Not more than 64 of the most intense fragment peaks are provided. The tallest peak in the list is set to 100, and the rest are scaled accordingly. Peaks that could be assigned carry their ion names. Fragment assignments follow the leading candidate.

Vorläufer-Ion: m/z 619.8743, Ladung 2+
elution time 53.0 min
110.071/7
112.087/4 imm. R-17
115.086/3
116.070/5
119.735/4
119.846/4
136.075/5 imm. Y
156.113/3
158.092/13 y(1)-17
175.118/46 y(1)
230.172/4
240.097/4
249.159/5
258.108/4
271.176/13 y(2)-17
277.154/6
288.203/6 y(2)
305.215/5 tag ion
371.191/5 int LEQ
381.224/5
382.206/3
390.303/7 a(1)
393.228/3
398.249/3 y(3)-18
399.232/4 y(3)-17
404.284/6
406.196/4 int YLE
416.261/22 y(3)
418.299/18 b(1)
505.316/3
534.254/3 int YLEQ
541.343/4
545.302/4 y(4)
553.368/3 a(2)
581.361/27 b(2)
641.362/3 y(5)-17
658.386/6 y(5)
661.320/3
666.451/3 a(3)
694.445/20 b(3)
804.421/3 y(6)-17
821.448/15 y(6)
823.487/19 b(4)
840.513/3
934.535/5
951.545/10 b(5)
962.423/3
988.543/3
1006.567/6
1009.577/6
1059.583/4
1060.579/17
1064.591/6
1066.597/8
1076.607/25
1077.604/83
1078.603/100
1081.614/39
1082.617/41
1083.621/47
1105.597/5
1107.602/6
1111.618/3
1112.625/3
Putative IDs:
- [+304.2071]-LYLEQLR (confidence 0.99)
Mods: a TMTpro tag on the N-terminus; Explained intensity: 36%; Bonds covered: 6 of 6; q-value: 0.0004; Source protein: U3 small nucleolar RNA-interacting protein 2 (RRP9, O43818); Position in protein: 85-91; Taxon: Homo sapiens; Measured neutral mass: 1237.734 Da; Order not fixed by the main ion series: none

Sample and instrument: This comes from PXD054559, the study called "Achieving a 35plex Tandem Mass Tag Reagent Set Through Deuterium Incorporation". Source organism: Homo sapiens. The sample: material: cells. The digestion used trypsin. The data were collected using HCD fragmentation.